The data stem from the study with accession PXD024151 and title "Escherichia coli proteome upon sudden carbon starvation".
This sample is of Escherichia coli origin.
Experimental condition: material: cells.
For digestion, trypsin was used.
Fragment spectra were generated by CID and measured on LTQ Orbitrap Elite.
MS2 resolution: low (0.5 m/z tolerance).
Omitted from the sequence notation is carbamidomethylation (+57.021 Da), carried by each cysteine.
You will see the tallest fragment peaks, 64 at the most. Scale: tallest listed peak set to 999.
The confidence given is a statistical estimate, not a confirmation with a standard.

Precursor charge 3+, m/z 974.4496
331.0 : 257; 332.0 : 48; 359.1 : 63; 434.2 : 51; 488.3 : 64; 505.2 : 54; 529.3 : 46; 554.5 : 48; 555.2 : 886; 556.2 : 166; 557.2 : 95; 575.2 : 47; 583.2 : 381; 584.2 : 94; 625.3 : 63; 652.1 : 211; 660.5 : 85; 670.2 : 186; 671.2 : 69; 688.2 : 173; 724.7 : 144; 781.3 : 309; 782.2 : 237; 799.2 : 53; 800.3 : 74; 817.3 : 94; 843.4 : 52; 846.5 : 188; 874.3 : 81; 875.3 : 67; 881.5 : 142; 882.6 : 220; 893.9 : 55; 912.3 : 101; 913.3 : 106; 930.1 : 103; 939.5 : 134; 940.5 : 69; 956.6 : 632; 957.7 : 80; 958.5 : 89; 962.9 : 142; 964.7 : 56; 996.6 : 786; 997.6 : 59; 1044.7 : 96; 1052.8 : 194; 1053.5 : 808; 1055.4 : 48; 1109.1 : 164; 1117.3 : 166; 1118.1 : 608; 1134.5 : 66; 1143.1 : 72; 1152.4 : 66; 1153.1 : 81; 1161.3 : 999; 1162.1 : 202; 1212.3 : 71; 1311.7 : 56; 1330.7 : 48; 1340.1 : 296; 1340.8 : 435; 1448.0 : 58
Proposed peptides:
- EIGN(-nh3)GFSELNDAEDQAERFQEQVNAK - favoured, 70%
- something else - outside chance, 30%
Neutral mass: 2920.327 Da
Fragment annotation: b6-H2O at 583.2; b6-H2O isotope at 584.2; y11^2+ at 660.5; b7-H2O or y6-H2O at 670.2; b7 or y6 at 688.2; y12^2+ at 724.7; b8-NH3 at 800.3; b8 at 817.3; y14^2+ at 846.5; b9-H2O at 912.3; b9-NH3 at 913.3; y16^2+ at 939.5; y17^2+ at 996.6; b19^2+ or y18^2+ at 1053.5; b20^2+ or y19^2+ at 1117.3; y20^2+ at 1161.3; y23^2+ at 1311.7; y24^2+ at 1340.1